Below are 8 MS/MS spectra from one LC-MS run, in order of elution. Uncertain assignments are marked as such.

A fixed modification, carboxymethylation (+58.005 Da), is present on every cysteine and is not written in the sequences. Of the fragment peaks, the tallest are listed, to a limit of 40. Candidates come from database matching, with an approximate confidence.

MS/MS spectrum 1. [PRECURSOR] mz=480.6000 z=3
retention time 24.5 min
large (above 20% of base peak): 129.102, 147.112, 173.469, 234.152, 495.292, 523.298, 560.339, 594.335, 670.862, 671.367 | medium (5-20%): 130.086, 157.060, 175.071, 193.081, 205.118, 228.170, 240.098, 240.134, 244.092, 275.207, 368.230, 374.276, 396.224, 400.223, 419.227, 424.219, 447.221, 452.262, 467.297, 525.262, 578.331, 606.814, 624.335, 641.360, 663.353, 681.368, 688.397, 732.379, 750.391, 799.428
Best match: unassigned

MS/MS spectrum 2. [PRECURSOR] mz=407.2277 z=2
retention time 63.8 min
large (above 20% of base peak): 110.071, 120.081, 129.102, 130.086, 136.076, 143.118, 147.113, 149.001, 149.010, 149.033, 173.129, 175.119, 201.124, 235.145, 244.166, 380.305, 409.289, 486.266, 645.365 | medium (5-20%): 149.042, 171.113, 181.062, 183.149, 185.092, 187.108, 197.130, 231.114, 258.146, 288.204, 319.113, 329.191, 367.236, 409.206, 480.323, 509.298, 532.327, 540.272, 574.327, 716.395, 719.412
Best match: unassigned

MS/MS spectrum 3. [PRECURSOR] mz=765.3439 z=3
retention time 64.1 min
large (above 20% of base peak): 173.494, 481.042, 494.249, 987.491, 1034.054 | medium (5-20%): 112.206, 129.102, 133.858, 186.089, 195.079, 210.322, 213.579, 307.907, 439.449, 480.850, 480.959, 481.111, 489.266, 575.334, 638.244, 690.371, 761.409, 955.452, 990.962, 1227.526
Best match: unknown

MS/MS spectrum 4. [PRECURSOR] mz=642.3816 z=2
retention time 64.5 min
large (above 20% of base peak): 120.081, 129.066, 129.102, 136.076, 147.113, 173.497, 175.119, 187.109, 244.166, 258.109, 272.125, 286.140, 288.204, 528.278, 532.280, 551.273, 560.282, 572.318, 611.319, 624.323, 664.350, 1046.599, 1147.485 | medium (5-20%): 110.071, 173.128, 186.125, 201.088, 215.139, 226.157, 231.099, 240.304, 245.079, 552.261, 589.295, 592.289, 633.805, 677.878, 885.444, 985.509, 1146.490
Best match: unidentified

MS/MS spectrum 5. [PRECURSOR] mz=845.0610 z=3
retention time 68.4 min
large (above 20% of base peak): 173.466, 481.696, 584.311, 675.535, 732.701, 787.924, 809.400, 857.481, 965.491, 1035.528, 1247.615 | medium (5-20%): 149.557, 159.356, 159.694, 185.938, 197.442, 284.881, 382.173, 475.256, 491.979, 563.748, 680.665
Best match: none found

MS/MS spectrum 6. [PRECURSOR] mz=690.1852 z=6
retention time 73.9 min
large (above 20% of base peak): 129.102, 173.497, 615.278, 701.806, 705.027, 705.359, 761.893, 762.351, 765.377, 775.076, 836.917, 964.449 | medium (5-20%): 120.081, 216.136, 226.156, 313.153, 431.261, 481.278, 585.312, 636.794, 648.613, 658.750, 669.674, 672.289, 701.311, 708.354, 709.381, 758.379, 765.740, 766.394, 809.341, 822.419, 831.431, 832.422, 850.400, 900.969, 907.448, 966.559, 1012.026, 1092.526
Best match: unassigned

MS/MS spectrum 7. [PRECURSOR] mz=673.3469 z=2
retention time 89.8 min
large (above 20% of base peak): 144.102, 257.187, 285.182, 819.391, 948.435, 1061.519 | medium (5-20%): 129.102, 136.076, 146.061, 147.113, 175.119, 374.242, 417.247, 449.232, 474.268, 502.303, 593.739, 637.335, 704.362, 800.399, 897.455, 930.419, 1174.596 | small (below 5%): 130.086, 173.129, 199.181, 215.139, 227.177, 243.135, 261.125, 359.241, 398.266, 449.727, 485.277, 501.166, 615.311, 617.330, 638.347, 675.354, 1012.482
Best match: no peptide assigned

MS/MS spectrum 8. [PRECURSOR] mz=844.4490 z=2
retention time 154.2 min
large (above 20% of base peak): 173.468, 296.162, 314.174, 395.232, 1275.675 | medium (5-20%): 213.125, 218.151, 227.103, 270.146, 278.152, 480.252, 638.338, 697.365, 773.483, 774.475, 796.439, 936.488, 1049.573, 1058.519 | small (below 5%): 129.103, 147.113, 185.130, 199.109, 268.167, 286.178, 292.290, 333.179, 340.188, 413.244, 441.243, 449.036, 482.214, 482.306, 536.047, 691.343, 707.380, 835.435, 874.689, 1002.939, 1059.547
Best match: no reliable match

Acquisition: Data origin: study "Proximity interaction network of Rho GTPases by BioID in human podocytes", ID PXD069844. Species: Homo sapiens. BioID proximity labelling in immortalized human podocytes with BirA-tagged RhoA, Rac1 and Cdc42 baits. Baits cover wild-type, nucleotide-free and constitutively active forms to map interactors of each nucleotide state. Digestion protease: trypsin. The mass spectrometer was Orbitrap Fusion.